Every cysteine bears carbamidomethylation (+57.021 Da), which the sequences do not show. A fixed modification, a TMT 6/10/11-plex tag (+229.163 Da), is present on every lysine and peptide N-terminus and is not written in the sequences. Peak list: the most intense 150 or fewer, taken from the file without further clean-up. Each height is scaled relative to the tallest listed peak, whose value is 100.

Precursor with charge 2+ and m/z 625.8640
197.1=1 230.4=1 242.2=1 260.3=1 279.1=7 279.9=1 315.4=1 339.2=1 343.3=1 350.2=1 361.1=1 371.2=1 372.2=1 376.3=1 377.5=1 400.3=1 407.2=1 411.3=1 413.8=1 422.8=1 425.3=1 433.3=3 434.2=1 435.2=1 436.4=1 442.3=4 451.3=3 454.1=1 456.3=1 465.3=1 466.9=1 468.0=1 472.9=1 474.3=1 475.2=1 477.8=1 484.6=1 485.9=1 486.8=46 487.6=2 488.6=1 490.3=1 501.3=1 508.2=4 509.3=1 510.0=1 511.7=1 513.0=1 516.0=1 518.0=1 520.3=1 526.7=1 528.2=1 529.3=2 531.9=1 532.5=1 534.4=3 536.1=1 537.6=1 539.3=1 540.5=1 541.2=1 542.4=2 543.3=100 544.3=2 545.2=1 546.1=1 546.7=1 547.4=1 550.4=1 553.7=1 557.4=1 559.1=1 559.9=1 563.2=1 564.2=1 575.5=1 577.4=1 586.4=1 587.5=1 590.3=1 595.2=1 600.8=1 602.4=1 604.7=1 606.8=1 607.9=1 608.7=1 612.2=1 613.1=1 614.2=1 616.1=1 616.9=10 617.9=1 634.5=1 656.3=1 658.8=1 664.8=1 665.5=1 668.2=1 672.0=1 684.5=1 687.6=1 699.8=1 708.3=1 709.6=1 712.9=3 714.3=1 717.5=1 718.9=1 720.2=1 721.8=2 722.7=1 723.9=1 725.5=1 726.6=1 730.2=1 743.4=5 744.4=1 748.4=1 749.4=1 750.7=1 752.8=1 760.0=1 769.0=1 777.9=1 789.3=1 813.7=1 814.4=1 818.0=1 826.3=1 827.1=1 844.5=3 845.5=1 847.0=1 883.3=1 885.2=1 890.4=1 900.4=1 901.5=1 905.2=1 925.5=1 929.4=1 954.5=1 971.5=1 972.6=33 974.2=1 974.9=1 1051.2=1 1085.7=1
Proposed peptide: GLETLTGALF [high, 99%]
Modified residues: only the fixed ones
Chemical formula: C55[13C]4H96N11[15N]O17
Theoretical neutral mass: 1249.7121 Da
Precursor mass error: +1.1 ppm
Matched intensity: 24%
From protein: Centromere/microtubule-binding protein cbf5 (PAPYR_3224, A0ABQ8UN45)
Location: 150-159
Taxon: Paratrimastix pyriformis
Peptide ends: one end was not made by the enzyme
What each peak is:
ion	m/z
y2	279.1
y5	508.2
y5 M+1	509.3
prec-H2O(2+)	616.9
b5	743.4
b5 M+1	744.4
b6	844.5
b6 M+1	845.5
b8	972.6

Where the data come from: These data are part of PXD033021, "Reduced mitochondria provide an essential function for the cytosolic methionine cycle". Species of origin: Paratrimastix pyriformis. Sample details: material: cells; tmt channels: differential centrifugation subcellular fractions (LOPIT). The proteins were cleaved with trypsin. Fragmentation: CID; instrument: Orbitrap Fusion. MS2 resolution: low (0.5 m/z tolerance).